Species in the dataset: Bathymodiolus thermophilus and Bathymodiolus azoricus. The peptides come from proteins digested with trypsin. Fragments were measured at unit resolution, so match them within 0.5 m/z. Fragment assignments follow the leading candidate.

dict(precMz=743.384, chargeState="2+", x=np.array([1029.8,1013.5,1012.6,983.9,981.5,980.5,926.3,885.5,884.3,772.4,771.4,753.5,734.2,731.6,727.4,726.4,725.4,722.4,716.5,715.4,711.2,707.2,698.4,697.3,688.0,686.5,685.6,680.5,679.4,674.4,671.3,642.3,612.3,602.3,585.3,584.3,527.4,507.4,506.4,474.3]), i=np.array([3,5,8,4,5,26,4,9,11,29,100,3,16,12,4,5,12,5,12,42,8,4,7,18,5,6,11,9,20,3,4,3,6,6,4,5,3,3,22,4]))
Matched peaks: 474.3 = b5; 506.4 = y4; 507.4 = y4 isotope; 584.3 = b6-H2O; 602.3 = b6; 674.4 = y6; 697.3 = b7-H2O; 715.4 = b7; 716.5 = b7 isotope; 753.5 = y7-H2O; 771.4 = y7; 772.4 = y7 isotope; 980.5 = b10; 981.5 = b10 isotope; 1012.6 = y9; 1013.5 = y9 isotope
Candidate sequences:
1. STGDIQLPPAPDFK | 90%
Modified residues: none; Theoretical neutral mass: 1484.7511 Da; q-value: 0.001; Order taken from the database: S1-I5, P9-A10, P11-K14